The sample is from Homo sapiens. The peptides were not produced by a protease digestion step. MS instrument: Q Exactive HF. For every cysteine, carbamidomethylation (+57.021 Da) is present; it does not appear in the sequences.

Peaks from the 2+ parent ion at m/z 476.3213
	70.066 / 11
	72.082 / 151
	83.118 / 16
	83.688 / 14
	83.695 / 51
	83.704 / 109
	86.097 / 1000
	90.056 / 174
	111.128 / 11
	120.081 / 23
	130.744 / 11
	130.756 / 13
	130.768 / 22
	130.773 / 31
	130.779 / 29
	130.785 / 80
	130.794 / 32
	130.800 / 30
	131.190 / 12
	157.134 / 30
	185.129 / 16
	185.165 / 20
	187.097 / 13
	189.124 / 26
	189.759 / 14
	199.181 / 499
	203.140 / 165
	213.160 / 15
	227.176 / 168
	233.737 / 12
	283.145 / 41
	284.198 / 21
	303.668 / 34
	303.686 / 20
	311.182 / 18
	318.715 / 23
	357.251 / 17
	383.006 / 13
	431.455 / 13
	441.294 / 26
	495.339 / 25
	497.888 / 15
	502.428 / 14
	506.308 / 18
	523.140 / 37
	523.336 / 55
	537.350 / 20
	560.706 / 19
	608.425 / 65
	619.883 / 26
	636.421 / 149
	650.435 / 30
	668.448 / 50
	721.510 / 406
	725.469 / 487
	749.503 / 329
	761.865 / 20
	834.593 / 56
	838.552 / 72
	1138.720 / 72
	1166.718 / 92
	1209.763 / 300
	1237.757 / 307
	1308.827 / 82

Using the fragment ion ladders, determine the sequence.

A neutral mass of 950.628 Da follows from the precursor at m/z 476.3213 with charge 2+.

y-ion ladder, read starting at the C-terminus, from H2O plus a proton (19.018):
y1 90.056: +71.038 = A
y2 203.140: +113.084 = L/I
y 668.448: +465.308 = a gap (residues unknown)
y 725.469: +57.021 = G
y 838.552: +113.083 = L/I
The whole peptide (MH+) lies 113.08 above the last y ion, matching L/I

For the b series, read from the N-terminus and start from a proton (1.007):
b2 227.176: +226.169 = perhaps L/I + L/I
b3 284.198: +57.022 = G
b5 537.350: +253.152 = a gap that could be P + R
b6 650.435: +113.085 = L/I
b7 749.503: +99.068 = V
From the final b ion to the whole peptide (MH+ minus water): 184.12 = a gap that could be A + L/I

Partial sequence: LLG(253.152 Da)LVLA. L stands for leucine or isoleucine, which have the same mass.

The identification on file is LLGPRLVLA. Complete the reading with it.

- PR: calculated 253.154, observed 253.152
Peptide mass: 950.628 Da (calculated).

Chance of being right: 0.99
Labelled peaks: 86.10: L/I immonium, 199.18: a(2), 725.47: y(7), 721.51: a(7), 749.50: b(7), 90.06: y(1), 227.18: b(2), 203.14: y(2), 72.08: V immonium, 838.55: y(8), 668.45: y(6), 650.44: b(6), 284.20: b(3), 185.17: int(LV-CO), 537.35: b(5), 311.18: int(GPR), 185.13: y(2)-H2O, 213.16: int(LV), 70.07: P immonium